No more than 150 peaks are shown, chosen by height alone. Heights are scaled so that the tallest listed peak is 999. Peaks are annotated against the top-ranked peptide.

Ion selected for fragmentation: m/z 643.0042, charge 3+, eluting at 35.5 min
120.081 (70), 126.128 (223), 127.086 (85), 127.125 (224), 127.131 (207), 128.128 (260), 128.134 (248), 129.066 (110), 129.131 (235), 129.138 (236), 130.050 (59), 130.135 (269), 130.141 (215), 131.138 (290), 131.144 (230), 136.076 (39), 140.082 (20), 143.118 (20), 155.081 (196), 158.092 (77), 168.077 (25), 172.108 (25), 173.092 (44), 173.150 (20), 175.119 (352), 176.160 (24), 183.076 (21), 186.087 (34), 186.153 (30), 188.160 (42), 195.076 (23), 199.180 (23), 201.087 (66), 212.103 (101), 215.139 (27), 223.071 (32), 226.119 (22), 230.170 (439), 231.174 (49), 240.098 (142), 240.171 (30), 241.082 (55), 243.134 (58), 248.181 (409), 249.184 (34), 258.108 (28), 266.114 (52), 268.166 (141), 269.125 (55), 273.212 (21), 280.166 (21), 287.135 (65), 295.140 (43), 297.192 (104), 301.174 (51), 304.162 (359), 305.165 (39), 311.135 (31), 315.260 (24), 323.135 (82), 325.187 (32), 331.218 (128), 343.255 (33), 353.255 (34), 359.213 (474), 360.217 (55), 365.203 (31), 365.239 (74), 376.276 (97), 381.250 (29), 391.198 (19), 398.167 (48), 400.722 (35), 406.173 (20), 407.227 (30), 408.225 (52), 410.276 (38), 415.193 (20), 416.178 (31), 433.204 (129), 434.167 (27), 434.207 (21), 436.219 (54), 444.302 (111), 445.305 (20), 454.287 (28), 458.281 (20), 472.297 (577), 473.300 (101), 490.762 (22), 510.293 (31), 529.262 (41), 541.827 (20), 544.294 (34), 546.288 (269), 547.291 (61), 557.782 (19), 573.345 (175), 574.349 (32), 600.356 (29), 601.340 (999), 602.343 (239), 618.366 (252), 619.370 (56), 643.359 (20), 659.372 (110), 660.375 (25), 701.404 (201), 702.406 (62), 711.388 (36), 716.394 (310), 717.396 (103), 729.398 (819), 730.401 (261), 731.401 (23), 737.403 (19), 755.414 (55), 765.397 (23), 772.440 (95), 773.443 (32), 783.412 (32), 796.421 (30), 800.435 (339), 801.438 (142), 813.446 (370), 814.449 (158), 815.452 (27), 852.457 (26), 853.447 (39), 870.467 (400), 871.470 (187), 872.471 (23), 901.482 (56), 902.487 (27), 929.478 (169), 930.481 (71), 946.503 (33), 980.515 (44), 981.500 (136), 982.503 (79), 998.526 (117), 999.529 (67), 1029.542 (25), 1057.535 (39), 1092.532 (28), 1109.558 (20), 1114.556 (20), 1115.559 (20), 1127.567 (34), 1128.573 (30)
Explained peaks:
y1	175.119
y2	304.162
y3	433.204
y4	546.288
y5	659.372
y6	716.394
y7	813.446
y7 2+	407.227
y8	870.467
y9	998.526
y10	1127.567
b1	359.213
b2	472.297
b3	601.340
b4	729.398
b5	800.435
b6	929.478
b7	1057.535
b8	1114.556
y1-NH3	158.092
y2-NH3	287.135
y3-H2O	415.193
y3-NH3	416.178
y4-NH3	529.262
y7-NH3	796.421
y8-H2O	852.457
y8-NH3	853.447
y9-H2O	980.515
y9-NH3	981.500
y9-H2O 2+	490.762
y10-H2O	1109.558
b2-H2O	454.287
b4-H2O	711.388
b5-NH3	783.412
a1	331.218
a2	444.302
a3	573.345
a4	701.404
a5	772.440
a6	901.482
a7	1029.542
int(GP-CO)	127.086
int(GP)	155.081
int(AE-CO)	173.092
int(AE-H2O)	183.076
int(QG)	186.087
int(AE)	201.087
int(GPG)	212.103
int(LE-CO)	215.139
int(EQ-H2O)	240.098
int(LE)	243.134
int(EQ)	258.108
int(PGL)	268.166
int(GPGL)	325.187
int(PGLL)	381.250
int(PGLLE)	510.293
intact tag	230.170
reporter ion	126.128
reporter ion	127.125
reporter ion	127.131
reporter ion	128.128
reporter ion	128.134
reporter ion	129.131
reporter ion	129.138
reporter ion	130.135
reporter ion	130.141
reporter ion	131.138
reporter ion	131.144
intact tag isotope	231.174
y2 isotope	305.165
b1 isotope	360.217
y3 isotope	434.207
a2 isotope	445.305
b2 isotope	473.300
y4 isotope	547.291
a3 isotope	574.349
b3 isotope	602.343
y5 isotope	660.375
a4 isotope	702.406
y6 isotope	717.396
b4 isotope	730.401
b4 2nd isotope	731.401
a5 isotope	773.443
b5 isotope	801.438
y7 isotope	814.449
y7 2nd isotope	815.452
y8 isotope	871.470
y8 2nd isotope	872.471
a6 isotope	902.487
b6 isotope	930.481
y9-NH3 isotope	982.503
y9 isotope	999.529
b8 isotope	1115.559
y10 isotope	1128.573
Peptide: (+229.16)-ELEQAEQGPGLLEER
Probability: 0.99
Mods: a TMT 6/10/11-plex tag on the N-terminus; Elemental formula: C79[13C]4H136N21[15N]O30; Theoretical neutral mass: 1925.9897 Da; Precursor mass error: +0.5 ppm; Measured neutral mass: 1925.991 Da; Residues whose order the peaks leave open: none

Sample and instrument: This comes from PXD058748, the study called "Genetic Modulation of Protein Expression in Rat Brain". The sample was taken from Rattus norvegicus. Conditions of this sample: material: whole brain. The proteins underwent trypsin digestion. Fragmentation by HCD; spectra measured on Orbitrap Fusion.